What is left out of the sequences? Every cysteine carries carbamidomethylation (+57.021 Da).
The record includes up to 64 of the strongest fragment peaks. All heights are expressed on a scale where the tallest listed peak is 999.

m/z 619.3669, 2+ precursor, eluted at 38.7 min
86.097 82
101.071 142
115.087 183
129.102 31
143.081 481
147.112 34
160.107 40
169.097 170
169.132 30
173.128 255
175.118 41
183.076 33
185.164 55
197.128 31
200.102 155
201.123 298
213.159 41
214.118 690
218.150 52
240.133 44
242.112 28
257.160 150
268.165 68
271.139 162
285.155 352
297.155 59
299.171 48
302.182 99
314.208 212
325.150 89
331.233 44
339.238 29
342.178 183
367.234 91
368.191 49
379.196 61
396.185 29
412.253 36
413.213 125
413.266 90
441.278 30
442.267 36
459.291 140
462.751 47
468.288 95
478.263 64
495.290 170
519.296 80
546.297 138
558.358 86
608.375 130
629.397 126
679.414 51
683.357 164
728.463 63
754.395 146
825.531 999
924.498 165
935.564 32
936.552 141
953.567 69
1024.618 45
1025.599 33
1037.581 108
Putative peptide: AAAAQPVAVQIAK
Estimated probability: 99%
Modified residues: none
Chemical formula: C55H96N16O16
Calculated mass: 1236.7190 Da
Precursor error: +0.2 ppm
Matched intensity: 61%
Cleavages seen: 11 of 12
Source protein: Phosphocarrier protein HPr (RAM_13850, A0A9R0NV85)
Peaks accounted for: immonium L/I (86.097) | immonium Q (101.071) | a2 (115.087) | y1-H2O (129.102) | b2 (143.081) | y1 (147.112) | PV-CO internal (169.132) | PV internal (197.128) | AQ internal (200.102) | y2-NH3 (201.123) | b3 (214.118) | y2 (218.150) | a4 (257.160) | PVA internal (268.165) | AAQ internal (271.139) | b4 (285.155) | AQP internal (297.155) | AVQ internal (299.171) | y3-NH3 (314.208) | y3 (331.233) | AAAQ internal (342.178) | PVAV internal (367.234) | AAQP internal (368.191) | b5-NH3 (396.185) | AVQI internal (412.253) | b5 (413.213) | y8²⁺ (413.266) | y4-H2O (441.278) | y4-NH3 (442.267) | y4 (459.291) | PVAVQ internal (495.290) | y5 (558.358) | PVAVQI internal (608.375) | y6 (629.397) | y7 (728.463) | y9-NH3 (936.552) | y9 (953.567) | y10 (1024.618)
Further peaks fit a co-eluting peptide: TVLVAAHGNSLR (2+, m/z 619.35): y1 (175.118) | y5 (546.297) | y6 (683.357) | y7 (754.395) | y9 (924.498) | y10 (1037.581)

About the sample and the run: Biological source: Amycolatopsis mediterranei S699. Sample details: material: cells. Protease: trypsin. The instrument was Q Exactive.